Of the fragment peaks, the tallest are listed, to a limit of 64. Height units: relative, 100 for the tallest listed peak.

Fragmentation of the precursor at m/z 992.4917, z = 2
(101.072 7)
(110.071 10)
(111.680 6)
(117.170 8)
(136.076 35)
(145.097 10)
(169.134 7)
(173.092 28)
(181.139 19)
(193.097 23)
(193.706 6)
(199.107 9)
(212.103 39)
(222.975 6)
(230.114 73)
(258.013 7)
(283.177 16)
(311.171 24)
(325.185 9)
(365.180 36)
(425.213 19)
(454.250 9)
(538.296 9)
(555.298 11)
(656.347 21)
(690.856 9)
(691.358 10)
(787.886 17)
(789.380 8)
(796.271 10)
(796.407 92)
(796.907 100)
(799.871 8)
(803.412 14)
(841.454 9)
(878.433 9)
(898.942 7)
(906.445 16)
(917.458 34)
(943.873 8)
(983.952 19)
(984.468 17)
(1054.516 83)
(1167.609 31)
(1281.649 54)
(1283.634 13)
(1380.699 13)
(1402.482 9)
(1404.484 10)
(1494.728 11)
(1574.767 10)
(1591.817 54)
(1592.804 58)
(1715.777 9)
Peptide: TAGYPNVNIHNFTTSWR[Label:13C(6)]
Confidence: near certain, 99%
PTMs: a heavy SILAC label on R17
Molecular formula: C83[13C]6H128N26O26
Theoretical neutral mass: 1982.9694 Da
Precursor error: -0.3 ppm
Cleavages seen: 13 of 16
Source protein: Spectrin beta chain, non-erythrocytic 1 (SPTBN1, Q01082)
Residues: 187-203
Species: Homo sapiens
Stretches of unproven order: T1-A2, P5-N6, S15-W16
Identified fragments:
mz,ion
110.071,imm. H
136.076,imm. Y
145.097,a2
173.092,b2
181.139,y1
212.103,b3-H2O
230.114,b3
311.171,internal-PNV
425.213,internal-PNVN
454.250,y3
538.296,internal-PNVNI
555.298,y4
656.347,y5
690.856,y11^2+
691.358,y11^2+ isotope
787.886,y13-NH3^2+
796.407,y13^2+
796.907,y13^2+ isotope
803.412,y6
906.445,y15^2+
917.458,y7
1054.516,y8
1167.609,y9
1281.649,y10
1380.699,y11
1574.767,y13-NH3
1591.817,y13

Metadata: Source species: Homo sapiens. Conditions of this sample: strain: SNU-1; material: cells; health: stomach cancer; fraction: fraction 7. The digest was prepared with trypsin. The fragmentation method was HCD, and the measurements were made on Q Exactive.